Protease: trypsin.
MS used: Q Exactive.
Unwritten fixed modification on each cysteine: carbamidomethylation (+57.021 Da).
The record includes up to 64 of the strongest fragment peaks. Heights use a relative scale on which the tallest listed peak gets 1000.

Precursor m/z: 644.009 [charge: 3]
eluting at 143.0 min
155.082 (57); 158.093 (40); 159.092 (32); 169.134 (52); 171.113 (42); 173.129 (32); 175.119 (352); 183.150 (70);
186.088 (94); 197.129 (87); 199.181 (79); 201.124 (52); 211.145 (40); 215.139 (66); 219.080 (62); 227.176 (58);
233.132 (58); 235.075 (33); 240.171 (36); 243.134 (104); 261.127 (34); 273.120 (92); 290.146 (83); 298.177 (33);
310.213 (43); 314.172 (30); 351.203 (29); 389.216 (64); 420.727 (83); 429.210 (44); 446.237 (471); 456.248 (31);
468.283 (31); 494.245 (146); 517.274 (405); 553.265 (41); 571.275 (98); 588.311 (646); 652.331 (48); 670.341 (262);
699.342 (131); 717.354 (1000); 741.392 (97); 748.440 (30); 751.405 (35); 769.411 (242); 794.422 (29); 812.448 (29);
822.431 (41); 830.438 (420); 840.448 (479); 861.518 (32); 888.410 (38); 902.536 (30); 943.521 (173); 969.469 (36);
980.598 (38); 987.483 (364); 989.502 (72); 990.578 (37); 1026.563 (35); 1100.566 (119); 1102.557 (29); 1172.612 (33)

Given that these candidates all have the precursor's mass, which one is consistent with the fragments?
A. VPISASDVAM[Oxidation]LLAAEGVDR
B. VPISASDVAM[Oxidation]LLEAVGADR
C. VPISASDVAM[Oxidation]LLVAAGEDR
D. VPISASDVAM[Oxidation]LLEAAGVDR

Answer: D, VPISASDVAM[Oxidation]LLEAAGVDR.

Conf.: 98%
Interpreted peaks: 717.354 y7 | 588.311 y6 | 840.448 b9 | 446.237 y4 | 830.438 y8 | 517.274 y5 | 987.483 b10 | 175.119 y1 | 670.341 b7 | 769.411 b8 | 943.521 y9 | 699.342 y7-H2O | 1100.566 b11 | 243.134 internal LE | 571.275 internal PISASD | 273.120 y2-NH3 | 197.129 b2 | 290.146 y2 | 199.181 internal LL-CO | 183.150 internal PI-CO | 215.139 internal LE-CO | 389.216 y3 | 219.080 internal AM[Oxidation] | 233.132 internal M[Oxidation]L-CO | 227.176 internal LL | 201.124 internal IS | 169.134 a2 | 652.331 b7-H2O | 429.210 y4-NH3 | 310.213 b3 | 171.113 internal VA | 822.431 b9-H2O | 211.145 internal PI | 158.093 y1-NH3 | 969.469 b10-H2O | 1026.563 y10-CH4SO | 751.405 b8-H2O | 261.127 internal M[Oxidation]L | 298.177 internal PIS | 173.129 internal IS-CO | 456.248 internal PISAS | 468.283 b5 | 314.172 internal LEA | 812.448 a9